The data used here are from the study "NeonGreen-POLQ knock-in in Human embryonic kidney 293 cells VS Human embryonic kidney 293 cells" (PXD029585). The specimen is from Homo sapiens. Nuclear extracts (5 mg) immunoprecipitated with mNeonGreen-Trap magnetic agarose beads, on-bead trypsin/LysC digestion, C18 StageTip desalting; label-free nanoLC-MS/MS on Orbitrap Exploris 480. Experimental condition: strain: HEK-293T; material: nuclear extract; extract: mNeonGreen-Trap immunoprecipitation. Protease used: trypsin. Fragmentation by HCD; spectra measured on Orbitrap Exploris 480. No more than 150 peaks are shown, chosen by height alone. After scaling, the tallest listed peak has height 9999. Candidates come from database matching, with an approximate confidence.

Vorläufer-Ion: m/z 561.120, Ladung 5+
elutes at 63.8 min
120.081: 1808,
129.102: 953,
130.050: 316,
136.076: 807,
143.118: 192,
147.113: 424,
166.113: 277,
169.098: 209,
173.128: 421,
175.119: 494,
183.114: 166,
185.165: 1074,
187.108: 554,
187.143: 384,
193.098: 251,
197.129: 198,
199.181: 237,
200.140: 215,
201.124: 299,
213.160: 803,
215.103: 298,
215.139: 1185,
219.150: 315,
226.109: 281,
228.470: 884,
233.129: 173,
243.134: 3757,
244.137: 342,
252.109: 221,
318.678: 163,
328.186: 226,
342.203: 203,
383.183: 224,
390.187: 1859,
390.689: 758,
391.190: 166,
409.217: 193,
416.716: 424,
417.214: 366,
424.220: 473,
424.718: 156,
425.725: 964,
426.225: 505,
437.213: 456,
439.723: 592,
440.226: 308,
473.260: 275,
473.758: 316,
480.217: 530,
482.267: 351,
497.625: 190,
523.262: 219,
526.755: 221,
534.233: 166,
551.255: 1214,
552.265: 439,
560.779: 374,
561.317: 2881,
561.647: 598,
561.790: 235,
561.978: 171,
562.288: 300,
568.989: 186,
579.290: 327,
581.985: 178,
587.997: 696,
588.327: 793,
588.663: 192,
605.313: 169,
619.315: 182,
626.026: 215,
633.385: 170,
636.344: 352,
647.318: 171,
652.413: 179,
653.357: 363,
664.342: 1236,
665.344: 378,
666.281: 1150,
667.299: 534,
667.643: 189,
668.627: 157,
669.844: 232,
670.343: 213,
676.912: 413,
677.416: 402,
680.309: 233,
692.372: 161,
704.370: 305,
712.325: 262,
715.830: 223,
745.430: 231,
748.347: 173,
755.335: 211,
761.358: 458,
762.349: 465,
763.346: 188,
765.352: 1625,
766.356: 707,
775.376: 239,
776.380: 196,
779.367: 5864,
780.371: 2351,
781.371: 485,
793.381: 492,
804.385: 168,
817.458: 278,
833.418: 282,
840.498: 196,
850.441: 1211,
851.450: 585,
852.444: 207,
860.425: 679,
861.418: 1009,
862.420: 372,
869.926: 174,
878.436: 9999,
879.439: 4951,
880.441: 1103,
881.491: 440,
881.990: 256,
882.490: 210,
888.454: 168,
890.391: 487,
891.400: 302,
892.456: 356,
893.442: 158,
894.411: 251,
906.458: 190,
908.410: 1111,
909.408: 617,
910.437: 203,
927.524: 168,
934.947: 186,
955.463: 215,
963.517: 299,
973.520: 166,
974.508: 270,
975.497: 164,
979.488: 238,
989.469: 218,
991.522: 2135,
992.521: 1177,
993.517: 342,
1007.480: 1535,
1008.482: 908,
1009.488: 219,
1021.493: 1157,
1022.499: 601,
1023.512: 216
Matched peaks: 175.119 y1+, 166.113 y2++, 633.385 y11++, 676.912 y12++, 745.430 y13++, 568.989 y16+++, 881.491 y17++, 587.997 y17+++, 215.139 b2+, 840.498 b7+, 927.524 b8+, 626.026 b18+++, 197.129 b2-H2O+, 187.143 a2+, 588.327 y17+++ 13C, 588.663 y17+++ 13C2, 677.416 y12++ 13C, 881.990 y17++ 13C, 882.490 y17++ 13C2
Best hit: LTRLLQDSLGGSAHSILIANIAPERR [0.90]
Mods: none; Elemental formula: C121H209N39O37; Calculated monoisotopic mass: 2800.5672 Da; Backbone bonds with an ion: 11 of 25; Source protein: Kinesin-like protein KIF22 (KIF22, Q14807); Observed mass: 2800.564 Da